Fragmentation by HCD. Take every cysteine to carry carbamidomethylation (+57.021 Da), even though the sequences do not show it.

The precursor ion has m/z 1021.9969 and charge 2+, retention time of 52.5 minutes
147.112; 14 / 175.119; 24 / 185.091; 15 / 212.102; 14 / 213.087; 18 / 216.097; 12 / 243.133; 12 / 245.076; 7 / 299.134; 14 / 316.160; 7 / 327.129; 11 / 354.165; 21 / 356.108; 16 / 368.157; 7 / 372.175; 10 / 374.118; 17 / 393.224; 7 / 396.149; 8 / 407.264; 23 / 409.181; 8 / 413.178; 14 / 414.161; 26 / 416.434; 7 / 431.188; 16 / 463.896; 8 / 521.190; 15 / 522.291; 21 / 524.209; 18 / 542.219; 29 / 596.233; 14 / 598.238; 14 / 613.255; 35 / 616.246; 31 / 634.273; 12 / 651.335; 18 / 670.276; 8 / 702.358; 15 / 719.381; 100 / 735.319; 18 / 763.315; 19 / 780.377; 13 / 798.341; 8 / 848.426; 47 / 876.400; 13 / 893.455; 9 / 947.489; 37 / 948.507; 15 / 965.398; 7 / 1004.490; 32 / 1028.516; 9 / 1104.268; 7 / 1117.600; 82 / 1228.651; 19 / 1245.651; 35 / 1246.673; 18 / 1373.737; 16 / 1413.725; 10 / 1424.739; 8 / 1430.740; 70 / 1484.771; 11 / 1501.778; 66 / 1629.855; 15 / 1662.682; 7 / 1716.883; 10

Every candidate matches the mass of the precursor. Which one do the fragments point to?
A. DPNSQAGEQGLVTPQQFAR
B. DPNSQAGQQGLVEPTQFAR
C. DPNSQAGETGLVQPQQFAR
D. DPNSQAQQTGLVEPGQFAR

B

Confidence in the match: 0.99
Assigned peaks: 175.119 y1; 185.091 a2; 212.102 int(PN); 213.087 b2; 216.097 int(SQ); 299.134 a3; 327.129 b3; 393.224 y3; 396.149 b4-H2O; 414.161 b4; 524.209 b5-H2O; 542.219 b5; 596.233 b6-NH3; 613.255 b6; 670.276 b7; 702.358 y6-NH3; 719.381 y6; 798.341 b8; 848.426 y7; 947.489 y8; 965.398 b10-H2O; 1117.600 y10; 1245.651 y11; 1413.725 y13-NH3; 1430.740 y13; 1501.778 y14; 1629.855 y15; 1716.883 y16